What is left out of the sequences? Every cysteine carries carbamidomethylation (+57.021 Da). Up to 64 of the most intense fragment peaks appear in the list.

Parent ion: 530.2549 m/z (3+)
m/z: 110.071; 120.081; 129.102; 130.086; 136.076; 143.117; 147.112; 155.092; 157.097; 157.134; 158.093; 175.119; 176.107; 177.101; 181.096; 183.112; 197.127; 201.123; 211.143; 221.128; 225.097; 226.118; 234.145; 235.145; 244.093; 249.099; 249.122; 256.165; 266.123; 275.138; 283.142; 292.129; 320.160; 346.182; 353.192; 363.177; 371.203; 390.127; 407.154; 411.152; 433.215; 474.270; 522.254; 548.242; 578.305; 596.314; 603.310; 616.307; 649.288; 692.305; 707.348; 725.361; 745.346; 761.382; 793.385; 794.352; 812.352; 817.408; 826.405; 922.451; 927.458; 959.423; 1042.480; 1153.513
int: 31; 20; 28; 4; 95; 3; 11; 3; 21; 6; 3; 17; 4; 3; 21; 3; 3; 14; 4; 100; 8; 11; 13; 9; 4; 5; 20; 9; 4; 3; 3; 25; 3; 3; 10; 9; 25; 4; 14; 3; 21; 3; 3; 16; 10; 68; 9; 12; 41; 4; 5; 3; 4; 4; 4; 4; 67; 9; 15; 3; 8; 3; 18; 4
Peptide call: VGVYQDTTEPQHSK, 90%
Elemental formula: C68H105N19O25
Calculated mass: 1587.7529 Da
Precursor error: -6.3 ppm
Cleavages seen: 11 of 13
Species: Glycine max
Neutral mass: 1587.743 Da
Assigned peaks: 147.112 -> y1 +K; 234.145 -> y2 +S; 371.203 -> y3 +H; 596.314 -> y5 +PQ; 725.361 -> y6 +E; 826.405 -> y7 +T; 927.458 -> y8 +T; 1042.480 -> y9 +D; 745.346 -> y13 2+; 157.097 -> b2 +VG; 256.165 -> b3 +V; 130.086 -> y1-NH3; 353.192 -> y3-H2O; 177.101 -> y3-H2O 2+; 578.305 -> y5-H2O; 707.348 -> y6-H2O; 1153.513 -> y10-NH3; 129.102 -> a2; 225.097 -> internal-HS; 226.118 -> internal-PQ; 244.093 -> internal-QD; 266.123 -> internal-QH; 292.129 -> internal-YQ; 320.160 -> internal-GVY; 363.177 -> internal-PQH; 407.154 -> internal-YQD; 110.071 -> imm(H); 136.076 -> imm(Y)

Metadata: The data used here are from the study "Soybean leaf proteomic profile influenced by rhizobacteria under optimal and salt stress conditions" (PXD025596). This sample is of Glycine max origin. Experimental condition: material: leaf; setting: growth chamber, vermiculite; time: 28 days after planting. Digestion was done with trypsin. Measurements were performed with Q Exactive HF as the instrument.